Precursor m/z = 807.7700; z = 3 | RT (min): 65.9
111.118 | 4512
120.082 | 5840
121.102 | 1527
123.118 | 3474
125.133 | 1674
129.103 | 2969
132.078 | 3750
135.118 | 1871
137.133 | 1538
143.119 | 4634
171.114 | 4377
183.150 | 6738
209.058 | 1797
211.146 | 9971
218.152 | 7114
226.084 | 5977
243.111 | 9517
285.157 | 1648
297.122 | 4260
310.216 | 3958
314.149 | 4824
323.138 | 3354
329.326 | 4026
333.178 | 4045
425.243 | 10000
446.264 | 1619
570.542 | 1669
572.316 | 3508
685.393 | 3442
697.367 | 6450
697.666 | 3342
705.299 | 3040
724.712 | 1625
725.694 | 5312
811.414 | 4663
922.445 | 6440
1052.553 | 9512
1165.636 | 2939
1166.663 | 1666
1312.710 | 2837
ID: VANQ(+0.98)ASLPLVDFIIQNGGHLDAK, 65% or VANQASLPLVDFIIQNGGHLDAK picked at isotope +1, 15% or VAN(+0.98)QASLPLVDFIIQNGGHLDAK, 5%
Source protein: Arf-GAP with SH3 domain, ANK repeat and PH domain-containing protein 3 (ASAP3, Q8TDY4) | Organism: Homo sapiens | Precursor neutral mass: 2420.288 Da
Annotation under the best match: y2 = 218.15, y3 = 333.18, y4 = 446.26, y7 = 697.37, y8 = 811.41, y10 = 1052.55, y11 = 1165.64, y12 = 1312.71, b2 = 171.11, b3 = 285.16, y1-H2O = 129.10, y9-NH3 = 922.45, a2 = 143.12, internal-PLV = 310.22, internal-PLVD = 425.24, internal-PLVDF = 572.32, internal-PLVDFI = 685.39, imm. F = 120.08

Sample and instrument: The sample material stems from Homo sapiens. Protease for the digest: trypsin. Frag. method: HCD.